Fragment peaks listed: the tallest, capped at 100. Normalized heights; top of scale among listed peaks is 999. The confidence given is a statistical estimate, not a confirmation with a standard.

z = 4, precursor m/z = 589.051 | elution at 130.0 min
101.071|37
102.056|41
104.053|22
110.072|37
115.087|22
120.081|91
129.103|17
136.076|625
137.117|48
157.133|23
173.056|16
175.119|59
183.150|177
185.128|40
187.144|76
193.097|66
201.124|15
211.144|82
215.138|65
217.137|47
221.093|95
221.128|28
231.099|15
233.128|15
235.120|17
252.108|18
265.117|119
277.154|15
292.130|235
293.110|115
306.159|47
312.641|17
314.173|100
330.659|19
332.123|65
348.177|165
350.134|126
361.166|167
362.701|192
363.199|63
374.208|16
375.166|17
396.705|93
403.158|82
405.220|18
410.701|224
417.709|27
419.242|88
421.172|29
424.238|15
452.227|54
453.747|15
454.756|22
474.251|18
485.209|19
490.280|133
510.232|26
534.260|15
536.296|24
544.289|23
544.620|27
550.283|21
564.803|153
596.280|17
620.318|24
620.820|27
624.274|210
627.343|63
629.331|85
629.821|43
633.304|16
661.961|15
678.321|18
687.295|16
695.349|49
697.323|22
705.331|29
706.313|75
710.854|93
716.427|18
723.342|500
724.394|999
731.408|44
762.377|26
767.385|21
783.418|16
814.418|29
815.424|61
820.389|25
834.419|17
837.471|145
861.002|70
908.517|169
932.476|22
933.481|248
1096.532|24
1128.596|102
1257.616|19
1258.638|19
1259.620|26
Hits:
1. DGVTHNVPIYEGYALPHAIMR (0.99)
Formula: C106H161N29O30S | Backbone bonds with an ion: 17 of 20 | Precursor neutral mass: 2352.175 Da
Ions assigned: 175.119 [y1], 306.159 [y2], 419.242 [y3], 490.280 [y4], 627.343 [y5], 314.173 [y5 2+], 724.394 [y6], 362.701 [y6 2+], 837.471 [y7], 908.517 [y8], 454.756 [y8 2+], 536.296 [y9 2+], 1128.596 [y10], 564.803 [y10 2+], 629.331 [y11 2+], 710.854 [y12 2+], 767.385 [y13 2+], 544.289 [y14 3+], 173.056 [b2], 510.232 [b5], 624.274 [b6], 312.641 [b6 2+], 723.342 [b7], 820.389 [b8], 410.701 [b8 2+], 933.481 [b9], 1096.532 [b10], 620.318 [y11-H2O 2+], 620.820 [y11-NH3 2+], 705.331 [b7-H2O], 706.313 [b7-NH3], 633.304 [b12-NH3 2+], 596.280 [a6], 695.349 [a7], 157.133 [internal AL-CO], 183.150 [internal PI-CO], 185.128 [internal AL], 193.097 [internal GY-CO], 201.124 [internal VT], 211.144 [internal PI], 221.093 [internal GY], 235.120 [internal PH], 252.108 [internal HN], 277.154 [internal IY], 292.130 [internal GYA], 332.123 [internal YEG-H2O], 350.134 [internal YEG], 374.208 [internal PIY], 421.172 [internal EGYA], 452.227 [internal VTHN], 550.283 [internal PHAIM], 102.056 [immonium E], 104.053 [immonium M], 110.072 [immonium H], 136.076 [immonium Y], 544.620 [y14 3+ iso1]

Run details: The sample under study is from Homo sapiens. Sample details: material: prostate tissue, FFPE radical prostatectomy; extract: whole cell protein extract, FASP digest; method: super-SILAC spike-in, SAX fractionation, Q Exactive. Fragmentation = HCD.